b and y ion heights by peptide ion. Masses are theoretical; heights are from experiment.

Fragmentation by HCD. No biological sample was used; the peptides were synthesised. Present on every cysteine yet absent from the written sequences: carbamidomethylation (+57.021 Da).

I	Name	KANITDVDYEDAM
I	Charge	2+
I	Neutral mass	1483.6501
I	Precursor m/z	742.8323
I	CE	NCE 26
# | m/z | 相対強度 | 帰属
1 | 150.058 | 60 | y1
2 | 200.139 | 4 | b2
3 | 221.095 | 41 | y2
4 | 314.182 | 5 | b3
5 | 336.122 | 10 | y3
6 | 371.708 | 1 | b7++
7 | 427.266 | 28 | b4
8 | 429.222 | 5 | b8++
9 | 465.165 | 6 | y4
10 | 510.753 | 9 | b9++
11 | 528.314 | 15 | b5
12 | 575.275 | 12 | b10++
13 | 628.228 | 2 | y5
14 | 632.788 | 22 | b11++
15 | 643.341 | 18 | b6
16 | 668.307 | 7 | b12++
17 | 742.409 | 100 | b7
18 | 857.436 | 79 | b8
19 | 1020.500 | 44 | b9
20 | 1058.398 | 1 | y9
21 | 1149.542 | 26 | b10
22 | 1264.569 | 48 | b11
23 | 1335.606 | 22 | b12
END

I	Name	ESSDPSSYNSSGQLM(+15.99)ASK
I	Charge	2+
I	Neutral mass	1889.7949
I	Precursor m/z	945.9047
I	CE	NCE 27
# | m/z | 相対強度 | 帰属
1 | 147.113 | 3 | y1
2 | 217.082 | 3 | b2
3 | 234.145 | 8 | y2
4 | 304.114 | 1 | b3
5 | 305.182 | 11 | y3
6 | 419.141 | 9 | b4
7 | 452.217 | 11 | y4
8 | 516.194 | 2 | b5
9 | 565.301 | 9 | y5
10 | 603.226 | 5 | b6
11 | 644.796 | 1 | y12++
12 | 690.258 | 5 | b7
13 | 693.360 | 2 | y6
14 | 736.838 | 100 | y14++
15 | 750.381 | 11 | y7
16 | 794.351 | 9 | y15++
17 | 837.413 | 12 | y8
18 | 837.867 | 5 | y16++
19 | 853.321 | 9 | b8
20 | 881.383 | 1 | y17++
21 | 924.445 | 19 | y9
22 | 967.364 | 4 | b9
23 | 1038.488 | 29 | y10
24 | 1054.396 | 2 | b10
25 | 1141.428 | 1 | b11
26 | 1201.552 | 18 | y11
27 | 1288.584 | 15 | y12
28 | 1326.508 | 1 | b13
29 | 1375.616 | 7 | y13
30 | 1439.592 | 1 | b14
31 | 1472.669 | 21 | y14
32 | 1586.628 | 1 | b15
33 | 1587.696 | 2 | y15
34 | 1657.665 | 1 | b16
35 | 1674.728 | 1 | y16
END

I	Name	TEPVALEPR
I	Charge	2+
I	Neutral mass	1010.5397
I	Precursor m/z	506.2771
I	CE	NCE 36
# | m/z | 相対強度 | 帰属
1 | 175.119 | 4 | y1
2 | 231.098 | 16 | b2
3 | 272.172 | 57 | y2
4 | 328.150 | 1 | b3
5 | 342.706 | 1 | y6++
6 | 391.232 | 12 | y7++
7 | 401.214 | 6 | y3
8 | 498.256 | 1 | b5
9 | 514.298 | 17 | y4
10 | 585.336 | 100 | y5
11 | 684.404 | 38 | y6
12 | 781.457 | 65 | y7
END

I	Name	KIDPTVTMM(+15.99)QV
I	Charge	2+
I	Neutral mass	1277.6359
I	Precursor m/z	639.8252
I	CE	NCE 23
# | m/z | 相対強度 | 帰属
1 | 118.086 | 15 | y1
2 | 242.186 | 6 | b2
3 | 246.145 | 30 | y2
4 | 357.213 | 37 | b3
5 | 393.180 | 35 | y3
6 | 443.739 | 3 | b8++
7 | 517.256 | 24 | b9++
8 | 555.314 | 10 | b5
9 | 581.286 | 54 | b10++
10 | 625.268 | 49 | y5
11 | 654.382 | 100 | b6
12 | 724.337 | 7 | y6
13 | 755.430 | 27 | b7
14 | 886.470 | 41 | b8
15 | 922.437 | 19 | y8
16 | 1033.506 | 60 | b9
17 | 1161.564 | 38 | b10
END

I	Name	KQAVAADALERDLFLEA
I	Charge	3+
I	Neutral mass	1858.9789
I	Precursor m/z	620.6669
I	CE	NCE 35
# | m/z | 相対強度 | 帰属
1 | 219.098 | 16 | y2
2 | 257.161 | 8 | b2
3 | 328.198 | 9 | b3
4 | 332.182 | 6 | y3
5 | 378.206 | 2 | b8++
6 | 427.266 | 12 | b4
7 | 498.303 | 12 | b5
8 | 569.341 | 4 | b6
9 | 577.320 | 4 | b11++
10 | 634.833 | 54 | b12++
11 | 684.367 | 14 | b7
12 | 691.375 | 85 | b13++
13 | 755.405 | 9 | b8
14 | 764.910 | 100 | b14++
15 | 821.452 | 34 | b15++
16 | 863.462 | 2 | y7
17 | 868.489 | 2 | b9
18 | 885.973 | 3 | b16++
19 | 992.505 | 4 | y8
20 | 997.531 | 1 | b10
21 | 1381.743 | 2 | b13
END

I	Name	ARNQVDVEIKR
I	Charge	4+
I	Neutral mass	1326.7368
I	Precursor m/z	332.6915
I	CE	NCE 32
# | m/z | 相対強度 | 帰属
1 | 171.598 | 2 | b3++
2 | 175.119 | 39 | y1
3 | 208.653 | 6 | y3++
4 | 228.146 | 18 | b2
5 | 235.627 | 2 | b4++
6 | 273.174 | 6 | y4++
7 | 303.214 | 27 | y2
8 | 322.708 | 24 | y5++
9 | 342.188 | 26 | b3
10 | 380.222 | 31 | y6++
11 | 385.216 | 2 | b10+++
12 | 416.298 | 54 | y3
13 | 429.756 | 2 | y7++
14 | 470.247 | 32 | b4
15 | 545.341 | 100 | y4
16 | 569.315 | 1 | b5
17 | 644.409 | 10 | y5
18 | 684.342 | 1 | b6
19 | 759.436 | 9 | y6
20 | 858.504 | 1 | y7
END

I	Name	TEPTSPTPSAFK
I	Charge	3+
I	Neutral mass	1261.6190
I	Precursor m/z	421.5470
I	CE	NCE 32
# | m/z | 相対強度 | 帰属
1 | 147.113 | 41 | y1
2 | 231.098 | 62 | b2
3 | 275.155 | 30 | y5++
4 | 294.181 | 28 | y2
5 | 328.150 | 2 | b3
6 | 365.218 | 15 | y3
7 | 374.205 | 3 | y7++
8 | 452.250 | 35 | y4
9 | 516.230 | 2 | b5
10 | 549.303 | 100 | y5
11 | 581.293 | 2 | y11++
12 | 650.351 | 14 | y6
13 | 747.404 | 3 | y7
14 | 834.436 | 5 | y8
15 | 935.483 | 2 | y9
END

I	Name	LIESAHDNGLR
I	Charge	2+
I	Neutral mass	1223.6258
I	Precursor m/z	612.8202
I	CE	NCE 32
# | m/z | 相対強度 | 帰属
1 | 175.119 | 9 | y1
2 | 227.175 | 39 | b2
3 | 345.224 | 2 | y3
4 | 356.180 | 17 | y6++
5 | 356.218 | 6 | b3
6 | 391.699 | 8 | y7++
7 | 435.215 | 27 | y8++
8 | 443.250 | 2 | b4
9 | 459.267 | 29 | y4
10 | 499.736 | 44 | y9++
11 | 556.278 | 35 | y10++
12 | 574.294 | 24 | y5
13 | 651.346 | 3 | b6
14 | 711.353 | 47 | y6
15 | 766.373 | 4 | b7
16 | 782.390 | 25 | y7
17 | 869.422 | 55 | y8
18 | 880.416 | 2 | b8
19 | 937.437 | 2 | b9
20 | 998.465 | 100 | y9
21 | 1050.521 | 2 | b10
22 | 1111.549 | 6 | y10
END

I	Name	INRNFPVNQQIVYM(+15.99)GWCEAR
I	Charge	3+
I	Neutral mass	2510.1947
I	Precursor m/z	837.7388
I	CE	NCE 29
# | m/z | 相対強度 | 帰属
1 | 175.119 | 16 | y1
2 | 246.156 | 14 | y2
3 | 375.199 | 8 | y3
4 | 478.259 | 11 | b8++
5 | 535.229 | 33 | y4
6 | 542.288 | 44 | b9++
7 | 544.718 | 16 | y8++
8 | 606.318 | 62 | b10++
9 | 645.347 | 84 | b5
10 | 662.860 | 42 | b11++
11 | 712.394 | 10 | b12++
12 | 721.309 | 18 | y5
13 | 778.330 | 88 | y6
14 | 793.926 | 8 | b13++
15 | 841.468 | 66 | b7
16 | 925.365 | 42 | y7
17 | 955.511 | 39 | b8
18 | 1083.569 | 26 | b9
19 | 1088.429 | 100 | y8
20 | 1187.497 | 92 | y9
21 | 1211.628 | 35 | b10
22 | 1300.581 | 32 | y10
23 | 1324.712 | 23 | b11
24 | 1423.781 | 13 | b12
25 | 1428.640 | 10 | y11
END

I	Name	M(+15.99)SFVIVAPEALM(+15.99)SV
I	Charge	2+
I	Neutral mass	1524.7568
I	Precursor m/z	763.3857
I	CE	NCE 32
# | m/z | 相対強度 | 帰属
1 | 118.086 | 9 | y1
2 | 205.118 | 33 | y2
3 | 235.075 | 94 | b2
4 | 352.154 | 53 | y3
5 | 382.143 | 100 | b3
6 | 465.238 | 15 | y4
7 | 481.212 | 92 | b4
8 | 536.275 | 10 | y5
9 | 594.296 | 50 | b5
10 | 693.364 | 37 | b6
11 | 762.370 | 100 | y7
12 | 764.401 | 44 | b7
13 | 833.407 | 49 | y8
14 | 861.454 | 3 | b8
15 | 932.476 | 3 | y9
16 | 990.496 | 13 | b9
17 | 1061.534 | 24 | b10
18 | 1174.618 | 5 | b11
END

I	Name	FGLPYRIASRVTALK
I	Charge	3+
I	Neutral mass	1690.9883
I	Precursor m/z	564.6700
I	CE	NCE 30
# | m/z | 相対強度 | 帰属
1 | 147.113 | 57 | y1
2 | 205.097 | 15 | b2
3 | 260.197 | 7 | y2
4 | 318.181 | 6 | b3
5 | 503.279 | 3 | b9++
6 | 630.864 | 3 | b11++
7 | 639.388 | 6 | y11++
8 | 681.388 | 4 | b12++
9 | 687.914 | 80 | y12++
10 | 716.907 | 35 | b13++
11 | 744.456 | 11 | y13++
12 | 772.967 | 35 | y14++
13 | 773.449 | 100 | b14++
END

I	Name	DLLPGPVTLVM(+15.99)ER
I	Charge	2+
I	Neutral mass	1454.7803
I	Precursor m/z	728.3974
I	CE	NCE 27
# | m/z | 相対強度 | 帰属
1 | 175.119 | 1 | y1
2 | 229.118 | 16 | b2
3 | 304.162 | 1 | y2
4 | 342.202 | 4 | b3
5 | 439.255 | 1 | b4
6 | 451.197 | 1 | y3
7 | 480.763 | 11 | y8++
8 | 496.277 | 1 | b5
9 | 509.273 | 3 | y9++
10 | 550.265 | 3 | y4
11 | 557.800 | 100 | y10++
12 | 614.342 | 9 | y11++
13 | 663.349 | 3 | y5
14 | 764.397 | 7 | y6
15 | 863.466 | 1 | y7
16 | 960.518 | 4 | y8
17 | 1017.540 | 5 | y9
18 | 1114.593 | 27 | y10
19 | 1227.677 | 1 | y11
END